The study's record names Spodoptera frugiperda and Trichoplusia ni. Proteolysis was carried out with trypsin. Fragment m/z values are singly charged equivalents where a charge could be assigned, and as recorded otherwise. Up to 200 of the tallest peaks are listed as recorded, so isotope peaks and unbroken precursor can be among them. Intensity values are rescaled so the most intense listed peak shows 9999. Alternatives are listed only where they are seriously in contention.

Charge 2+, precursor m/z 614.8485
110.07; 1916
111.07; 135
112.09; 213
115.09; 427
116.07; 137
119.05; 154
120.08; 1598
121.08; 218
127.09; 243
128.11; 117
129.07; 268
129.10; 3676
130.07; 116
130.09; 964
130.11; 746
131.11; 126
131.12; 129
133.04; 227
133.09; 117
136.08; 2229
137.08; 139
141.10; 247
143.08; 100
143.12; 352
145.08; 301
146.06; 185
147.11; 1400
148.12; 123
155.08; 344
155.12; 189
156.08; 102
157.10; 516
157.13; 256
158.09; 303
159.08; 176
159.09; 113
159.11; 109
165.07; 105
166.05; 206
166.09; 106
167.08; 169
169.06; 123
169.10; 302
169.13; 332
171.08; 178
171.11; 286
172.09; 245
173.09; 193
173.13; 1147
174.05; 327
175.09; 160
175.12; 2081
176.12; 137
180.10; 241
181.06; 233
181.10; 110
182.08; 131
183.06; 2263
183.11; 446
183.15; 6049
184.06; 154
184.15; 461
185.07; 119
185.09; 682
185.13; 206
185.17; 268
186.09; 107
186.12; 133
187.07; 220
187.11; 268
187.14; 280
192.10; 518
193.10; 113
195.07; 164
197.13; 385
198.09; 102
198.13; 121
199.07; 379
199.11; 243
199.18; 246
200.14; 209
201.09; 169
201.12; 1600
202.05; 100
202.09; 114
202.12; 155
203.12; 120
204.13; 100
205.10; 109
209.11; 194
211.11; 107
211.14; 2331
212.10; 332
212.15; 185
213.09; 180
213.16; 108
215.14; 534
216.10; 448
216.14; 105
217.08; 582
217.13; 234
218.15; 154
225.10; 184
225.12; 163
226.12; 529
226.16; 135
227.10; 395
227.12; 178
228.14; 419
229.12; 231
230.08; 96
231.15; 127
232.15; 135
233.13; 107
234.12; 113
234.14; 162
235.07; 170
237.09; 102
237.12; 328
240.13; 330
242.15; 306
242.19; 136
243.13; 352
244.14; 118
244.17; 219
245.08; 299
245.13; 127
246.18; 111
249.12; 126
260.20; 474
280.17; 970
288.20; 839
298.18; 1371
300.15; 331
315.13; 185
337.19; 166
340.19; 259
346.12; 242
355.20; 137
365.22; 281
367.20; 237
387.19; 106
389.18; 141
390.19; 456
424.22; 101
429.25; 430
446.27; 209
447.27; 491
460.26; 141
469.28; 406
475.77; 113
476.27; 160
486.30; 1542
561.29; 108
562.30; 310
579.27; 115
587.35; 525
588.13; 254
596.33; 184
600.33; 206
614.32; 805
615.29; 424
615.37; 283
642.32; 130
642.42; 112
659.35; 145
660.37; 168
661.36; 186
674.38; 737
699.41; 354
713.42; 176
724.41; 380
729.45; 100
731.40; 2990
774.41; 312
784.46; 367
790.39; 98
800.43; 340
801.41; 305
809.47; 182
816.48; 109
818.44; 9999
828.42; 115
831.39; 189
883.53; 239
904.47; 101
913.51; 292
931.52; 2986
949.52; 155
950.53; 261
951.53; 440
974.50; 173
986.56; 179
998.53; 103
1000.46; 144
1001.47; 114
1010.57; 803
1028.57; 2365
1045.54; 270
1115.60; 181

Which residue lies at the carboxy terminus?
That is arginine (R).

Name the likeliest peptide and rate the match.
ISPLSGSTPTLR, probability 0.99

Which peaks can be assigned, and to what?
112.09,Imm-R-NH3
157.10,int(SP-CO)
158.09,y1-NH3
167.08,int(SP-H2O)
171.11,int(TP-CO)
173.13,a2
175.12,y1
176.12,y1 iso1
181.10,int(TP-H2O)
183.11,b2-H2O
183.15,int(PL-CO)
184.15,int(PL-CO) iso1
185.09,int(SP)
187.14,int(TL-CO)
197.13,int(TL-H2O)
199.11,int(TP)
201.12,b2
211.14,int(PL)
212.15,int(PL) iso1
215.14,int(TL)
280.17,b3-H2O
288.20,y2
298.18,b3
300.15,int(TPT)
355.20,int(PLSG)
387.19,int(STPT)
469.28,y4-NH3
486.30,y4
587.35,y5
674.38,y6
731.40,y7
800.43,y8-H2O
801.41,y8-NH3
818.44,y8
913.51,y9-H2O
931.52,y9
1010.57,y10-H2O
1028.57,y10
1115.60,y11

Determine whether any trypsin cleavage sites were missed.
Missed sites: 0.

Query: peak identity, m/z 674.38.
m/z 674.38 is labelled y6, which refers to the last 6 residues (STPTLR), charge 1+.

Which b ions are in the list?
b2 and b3.

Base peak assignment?
mz=818.44; ion=y8; description=the last 8 residues (SGSTPTLR), charge 1+